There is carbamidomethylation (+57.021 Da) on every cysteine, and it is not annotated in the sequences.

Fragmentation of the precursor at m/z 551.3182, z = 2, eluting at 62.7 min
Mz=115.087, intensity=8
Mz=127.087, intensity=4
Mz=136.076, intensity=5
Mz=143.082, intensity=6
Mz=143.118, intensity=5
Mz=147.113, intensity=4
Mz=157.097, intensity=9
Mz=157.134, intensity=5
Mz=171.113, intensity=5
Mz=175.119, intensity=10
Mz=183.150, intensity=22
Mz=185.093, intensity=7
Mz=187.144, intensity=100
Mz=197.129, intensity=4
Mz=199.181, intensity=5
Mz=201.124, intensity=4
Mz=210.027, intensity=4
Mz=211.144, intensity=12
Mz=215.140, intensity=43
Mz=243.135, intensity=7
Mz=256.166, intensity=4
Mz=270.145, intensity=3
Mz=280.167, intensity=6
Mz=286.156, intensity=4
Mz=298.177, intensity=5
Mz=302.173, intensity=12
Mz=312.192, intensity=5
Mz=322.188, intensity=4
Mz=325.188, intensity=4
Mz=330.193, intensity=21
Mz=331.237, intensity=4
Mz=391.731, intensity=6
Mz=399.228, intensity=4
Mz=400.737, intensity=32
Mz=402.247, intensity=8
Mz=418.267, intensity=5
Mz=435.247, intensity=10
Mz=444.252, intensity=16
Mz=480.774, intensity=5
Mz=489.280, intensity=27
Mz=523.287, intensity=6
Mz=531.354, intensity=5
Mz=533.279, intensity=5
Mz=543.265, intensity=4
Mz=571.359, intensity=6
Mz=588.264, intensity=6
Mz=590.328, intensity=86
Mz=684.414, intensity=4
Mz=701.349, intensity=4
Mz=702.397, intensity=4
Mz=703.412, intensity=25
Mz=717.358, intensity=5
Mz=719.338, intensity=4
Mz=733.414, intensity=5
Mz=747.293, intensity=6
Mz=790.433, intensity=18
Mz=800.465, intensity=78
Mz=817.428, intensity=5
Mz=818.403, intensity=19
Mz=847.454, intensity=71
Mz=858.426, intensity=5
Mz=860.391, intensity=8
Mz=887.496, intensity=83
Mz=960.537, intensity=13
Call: TLSPITSVAGR
Confidence in the match: very high
Mods: none
Theoretical neutral mass: 1100.6190 Da
Explained intensity: 68%
Cleavages seen: 7 of 10
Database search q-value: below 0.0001
Protein match: Molybdopterin molybdenumtransferase 1 (moeA1, P9WJQ7)
Position in protein: 349-359
Organism: Mycobacterium tuberculosis
Neutral mass: 1100.622 Da
Order taken from the database: T1-L2, V8-G10
Marked peaks:
Mz=115.087, intensity=8, id=?
Mz=127.087, intensity=4, id=?
Mz=136.076, intensity=5, id=?
Mz=143.082, intensity=6, id=?
Mz=143.118, intensity=5, id=int. VA-CO
Mz=147.113, intensity=4, id=?
Mz=157.097, intensity=9, id=int. SP-CO
Mz=157.134, intensity=5, id=?
Mz=171.113, intensity=5, id=int. VA
Mz=175.119, intensity=10, id=y1
Mz=183.150, intensity=22, id=int. PI-CO
Mz=185.093, intensity=7, id=int. SP
Mz=187.144, intensity=100, id=a2
Mz=197.129, intensity=4, id=b2-H2O
Mz=199.181, intensity=5, id=?
Mz=201.124, intensity=4, id=int. LS
Mz=210.027, intensity=4, id=?
Mz=211.144, intensity=12, id=int. PI
Mz=215.140, intensity=43, id=b2
Mz=243.135, intensity=7, id=?
Mz=256.166, intensity=4, id=?
Mz=270.145, intensity=3, id=?
Mz=280.167, intensity=6, id=int. LSP-H2O
Mz=286.156, intensity=4, id=y3-NH3
Mz=298.177, intensity=5, id=int. LSP
Mz=302.173, intensity=12, id=b3
Mz=312.192, intensity=5, id=int. PIT
Mz=322.188, intensity=4, id=?
Mz=325.188, intensity=4, id=?
Mz=330.193, intensity=21, id=?
Mz=331.237, intensity=4, id=?
Mz=391.731, intensity=6, id=y8-H2O^2+
Mz=399.228, intensity=4, id=b4
Mz=400.737, intensity=32, id=y8^2+
Mz=402.247, intensity=8, id=y4
Mz=418.267, intensity=5, id=?
Mz=435.247, intensity=10, id=y9-H2O^2+
Mz=444.252, intensity=16, id=y9^2+
Mz=480.774, intensity=5, id=?
Mz=489.280, intensity=27, id=y5
Mz=523.287, intensity=6, id=?
Mz=531.354, intensity=5, id=?
Mz=533.279, intensity=5, id=?
Mz=543.265, intensity=4, id=?
Mz=571.359, intensity=6, id=?
Mz=588.264, intensity=6, id=?
Mz=590.328, intensity=86, id=y6
Mz=684.414, intensity=4, id=?
Mz=701.349, intensity=4, id=?
Mz=702.397, intensity=4, id=?
Mz=703.412, intensity=25, id=y7
Mz=717.358, intensity=5, id=?
Mz=719.338, intensity=4, id=?
Mz=733.414, intensity=5, id=?
Mz=747.293, intensity=6, id=?
Mz=790.433, intensity=18, id=?
Mz=800.465, intensity=78, id=y8
Mz=817.428, intensity=5, id=?
Mz=818.403, intensity=19, id=?
Mz=847.454, intensity=71, id=?
Mz=858.426, intensity=5, id=?
Mz=860.391, intensity=8, id=?
Mz=887.496, intensity=83, id=y9
Mz=960.537, intensity=13, id=?
Further peaks fit a co-eluting peptide: AALGGSDISAIK (2+), giving b2 143.082; y1 147.113; b3 256.166; y3 331.237; y4 418.267; y5 531.354; y7 733.414; y8 790.433; y9 847.454; y10 960.537

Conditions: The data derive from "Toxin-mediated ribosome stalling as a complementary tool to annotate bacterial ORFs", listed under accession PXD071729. The sample derives from Mycobacterium tuberculosis H37Rv. Cleaved with trypsin. For these measurements the instrument was Orbitrap Eclipse.